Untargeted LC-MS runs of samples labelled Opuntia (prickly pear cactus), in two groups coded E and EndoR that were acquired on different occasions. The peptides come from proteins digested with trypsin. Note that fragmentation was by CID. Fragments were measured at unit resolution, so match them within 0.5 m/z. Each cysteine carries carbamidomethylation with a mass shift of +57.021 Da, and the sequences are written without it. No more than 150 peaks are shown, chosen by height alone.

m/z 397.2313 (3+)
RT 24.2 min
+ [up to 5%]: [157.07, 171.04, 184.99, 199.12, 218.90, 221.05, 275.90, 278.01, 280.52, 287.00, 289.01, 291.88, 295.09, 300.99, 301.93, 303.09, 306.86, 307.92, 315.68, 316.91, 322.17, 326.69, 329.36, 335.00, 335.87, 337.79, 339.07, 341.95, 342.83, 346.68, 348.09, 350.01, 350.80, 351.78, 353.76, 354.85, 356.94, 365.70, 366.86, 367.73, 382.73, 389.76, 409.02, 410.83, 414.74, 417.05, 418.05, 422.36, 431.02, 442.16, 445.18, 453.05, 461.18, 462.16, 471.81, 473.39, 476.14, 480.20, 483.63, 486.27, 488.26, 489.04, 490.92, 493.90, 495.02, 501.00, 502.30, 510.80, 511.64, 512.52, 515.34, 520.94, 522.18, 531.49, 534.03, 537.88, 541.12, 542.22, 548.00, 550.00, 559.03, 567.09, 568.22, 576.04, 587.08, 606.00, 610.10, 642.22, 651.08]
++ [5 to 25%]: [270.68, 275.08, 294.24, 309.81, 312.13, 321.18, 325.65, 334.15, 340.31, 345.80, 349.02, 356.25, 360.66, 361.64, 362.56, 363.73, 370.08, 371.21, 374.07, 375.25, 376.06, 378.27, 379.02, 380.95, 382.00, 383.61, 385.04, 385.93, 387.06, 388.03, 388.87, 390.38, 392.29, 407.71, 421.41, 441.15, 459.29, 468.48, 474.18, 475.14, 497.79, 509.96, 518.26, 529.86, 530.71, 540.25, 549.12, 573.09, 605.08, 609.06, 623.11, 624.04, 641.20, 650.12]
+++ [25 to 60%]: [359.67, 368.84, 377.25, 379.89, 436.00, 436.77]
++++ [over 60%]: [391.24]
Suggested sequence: KNVVVTISSDK [secure]
Modified residues: none | Molecular formula: C51H92N14O18 | Calculated mass: 1188.6714 Da | Error: +0.6 ppm | Share of listed intensity explained: 36% | Measured neutral mass: 1188.672 Da | Stretches of unproven order: K1-N2, S9-K11
Fragment annotation: 391.24 p-H2O^3; 377.25 b7^2; 436.00 y4; 368.84 b7-H2O^2; 474.18 y9^2; 375.25 y7^2; 325.65 y6^2; 421.41 b8^2; 275.08 y5^2; 641.20 b6; 321.18 b6^2; 441.15 b4; 549.12 y5; 540.25 b5; 650.12 y6; 270.68 b5^2; 651.08 y6 M+1; 541.12 b5 M+1; 550.00 y5 M+1; 642.22 b6 M+1; 442.16 b4 M+1